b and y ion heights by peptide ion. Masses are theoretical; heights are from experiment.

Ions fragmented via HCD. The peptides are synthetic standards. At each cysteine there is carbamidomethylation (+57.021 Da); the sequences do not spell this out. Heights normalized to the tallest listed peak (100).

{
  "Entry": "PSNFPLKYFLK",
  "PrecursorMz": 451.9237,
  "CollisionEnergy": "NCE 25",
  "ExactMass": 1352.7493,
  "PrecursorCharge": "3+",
  "mass_to_charge": [628.856, 446.203, 570.329, 147.113, 698.424, 585.340, 908.560, 454.784, 543.256, 528.318, 656.340, 260.197, 299.135, 185.092, 407.265, 547.787, 349.715, 474.253, 811.508, 1094.567, 784.435, 285.668, 604.329, 947.499, 1055.629],
  "i": [100, 33, 25, 21, 17, 14, 14, 11, 11, 10, 10, 8, 7, 6, 6, 6, 5, 5, 5, 4, 3, 2, 2, 2, 2],
  "ann": ["y10(2+)", "b4", "y4", "y1", "y5", "y9(2+)", "y7", "y7(2+)", "b5", "y8(2+)", "b6", "y2", "b3", "b2", "y3", "b9(2+)", "y5(2+)", "b8(2+)", "y6", "b9", "b7", "y4(2+)", "b10(2+)", "b8", "y8"]
}

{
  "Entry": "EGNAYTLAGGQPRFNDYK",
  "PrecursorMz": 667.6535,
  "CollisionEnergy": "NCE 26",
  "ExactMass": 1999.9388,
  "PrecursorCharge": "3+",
  "mass_to_charge": [733.873, 815.405, 626.807, 683.349, 310.176, 591.289, 850.923, 301.114, 372.151, 147.113, 907.945, 939.468, 1181.570, 1252.607, 187.071, 535.215, 562.778, 936.455, 470.238, 636.262, 539.246, 1124.548],
  "i": [100, 66, 48, 43, 30, 27, 17, 13, 9, 7, 6, 5, 4, 4, 3, 3, 3, 3, 2, 2, 1, 1],
  "ann": ["y13(2+)", "y14(2+)", "y11(2+)", "y12(2+)", "y2", "y10(2+)", "y15(2+)", "b3", "b4", "y1", "y16(2+)", "y7", "y10", "y11", "b2", "b5", "y9(2+)", "y17(2+)", "y7(2+)", "b6", "y4", "y9"]
}

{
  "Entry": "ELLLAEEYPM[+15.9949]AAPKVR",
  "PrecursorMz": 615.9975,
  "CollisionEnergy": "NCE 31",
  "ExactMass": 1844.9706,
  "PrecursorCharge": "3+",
  "mass_to_charge": [443.252, 885.497, 243.134, 689.345, 524.784, 499.335, 356.218, 653.827, 745.887, 641.409, 589.305, 802.429, 570.372, 175.119, 1048.561, 788.445, 1177.603, 394.726, 469.302, 274.187],
  "i": [100, 74, 62, 45, 33, 25, 23, 21, 19, 18, 12, 12, 11, 10, 10, 8, 4, 3, 3, 2],
  "ann": ["y8(2+)", "y8", "b2", "y12(2+)", "y9(2+)", "y4", "b3", "y11(2+)", "y13(2+)", "y6", "y10(2+)", "y14(2+)", "y5", "y1", "y9", "y7", "y10", "y7(2+)", "b4", "y2"]
}

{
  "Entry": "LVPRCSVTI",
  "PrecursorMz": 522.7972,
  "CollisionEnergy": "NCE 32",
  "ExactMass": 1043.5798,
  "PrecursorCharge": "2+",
  "mass_to_charge": [832.435, 233.150, 213.160, 812.445, 132.102, 913.492, 416.721, 713.376, 931.503],
  "i": [100, 24, 15, 15, 14, 8, 6, 6, 2],
  "ann": ["y7", "y2", "b2", "b7", "y1", "b8", "y7(2+)", "b6", "y8"]
}

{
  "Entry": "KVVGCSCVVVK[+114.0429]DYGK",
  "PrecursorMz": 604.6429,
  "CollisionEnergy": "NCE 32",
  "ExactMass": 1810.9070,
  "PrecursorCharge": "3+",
  "mass_to_charge": [823.431, 922.499, 724.362, 791.354, 890.422, 367.198, 482.225, 989.491, 147.113, 204.134, 631.323, 1021.568, 544.291, 327.239, 412.219, 792.879, 461.753, 228.171, 272.649, 445.715, 1088.559, 1181.598],
  "i": [100, 77, 66, 60, 51, 28, 28, 21, 19, 16, 16, 16, 15, 11, 9, 9, 7, 4, 4, 4, 4, 4],
  "ann": ["y6", "y7", "y5", "b7", "b8", "y3", "y4", "b9", "y1", "y2", "b6", "y8", "b5", "b3", "y6(2+)", "y13(2+)", "y7(2+)", "b2", "b5(2+)", "b8(2+)", "b10", "y9"]
}

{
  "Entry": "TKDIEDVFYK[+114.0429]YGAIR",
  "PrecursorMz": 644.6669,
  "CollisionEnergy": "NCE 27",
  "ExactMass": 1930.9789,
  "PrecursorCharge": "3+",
  "mass_to_charge": [579.325, 416.262, 821.463, 984.526, 801.399, 492.767, 948.467, 1131.595, 411.235, 702.330, 566.301, 851.925, 1111.531, 230.150, 175.119, 345.177, 677.338, 737.870, 615.835, 288.203, 359.240, 587.304, 673.349, 1230.663, 458.261, 794.412, 915.973, 290.166, 758.870, 822.899, 879.441, 1345.690],
  "i": [100, 50, 46, 39, 37, 35, 28, 22, 19, 18, 17, 17, 14, 13, 11, 8, 8, 8, 6, 5, 5, 5, 4, 4, 3, 3, 3, 2, 2, 2, 2, 2],
  "ann": ["y5", "y4", "y6", "y7", "b7", "y7(2+)", "b8", "y8", "y6(2+)", "b6", "y8(2+)", "y13(2+)", "b9", "b2", "y1", "b3", "b10(2+)", "y11(2+)", "y9(2+)", "y2", "y3", "b5", "y10(2+)", "y9", "b4", "y12(2+)", "y14(2+)", "y5(2+)", "b11(2+)", "b13(2+)", "b14(2+)", "y10"]
}

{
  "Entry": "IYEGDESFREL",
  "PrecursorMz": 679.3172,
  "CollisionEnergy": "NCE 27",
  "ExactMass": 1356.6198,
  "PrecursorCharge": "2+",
  "mass_to_charge": [1081.480, 952.437, 277.155, 1244.543, 651.346, 780.389, 622.775, 406.197, 564.314, 895.416, 417.246, 613.770, 541.243, 578.246, 463.219, 1097.490, 132.102],
  "i": [100, 65, 59, 23, 21, 18, 16, 11, 10, 10, 8, 7, 5, 3, 2, 2, 1],
  "ann": ["y9", "y8", "b2", "y10", "y5", "y6", "y10(2+)", "b3", "y4", "y7", "y3", "b10(2+)", "y9(2+)", "b5", "b4", "b9", "y1"]
}